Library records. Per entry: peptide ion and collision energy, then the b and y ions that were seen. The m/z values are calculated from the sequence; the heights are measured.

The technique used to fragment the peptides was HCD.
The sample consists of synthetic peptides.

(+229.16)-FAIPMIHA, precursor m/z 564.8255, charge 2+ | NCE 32
227.114 | 100 (y2)
340.198 | 8 (y3)
377.239 | 5 (b1)
448.276 | 20 (b2)
471.238 | 1 (y4)
520.302 | 16 (b7++)
561.360 | 89 (b3)
568.291 | 8 (y5)
658.413 | 5 (b4)
789.453 | 76 (b5)
902.537 | 63 (b6)

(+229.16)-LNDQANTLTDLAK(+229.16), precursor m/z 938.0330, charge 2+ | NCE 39
343.254 | 25 (b1)
376.276 | 56 (y1)
447.313 | 28 (y2)
457.297 | 18 (b2)
560.397 | 61 (y3)
572.324 | 100 (b3)
675.424 | 18 (y4)
700.383 | 30 (b4)
771.420 | 21 (b5)
776.472 | 21 (y5)
885.463 | 18 (b6)
889.556 | 14 (y6)
986.510 | 17 (b7)
990.603 | 12 (y7)
1099.594 | 9 (b8)
1104.646 | 13 (y8)
1175.683 | 14 (y9)
1303.742 | 14 (y10)
1315.669 | 30 (b10)
1428.753 | 6 (b11)
1499.790 | 7 (b12)
1532.812 | 5 (y12)

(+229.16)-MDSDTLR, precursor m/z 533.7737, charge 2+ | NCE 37
175.119 | 98 (y1)
288.203 | 11 (y2)
361.211 | 13 (b1)
389.251 | 83 (y3)
476.238 | 33 (b2)
563.270 | 6 (b3)
591.310 | 40 (y5)
678.297 | 100 (b4)
706.337 | 9 (y6)
779.344 | 48 (b5)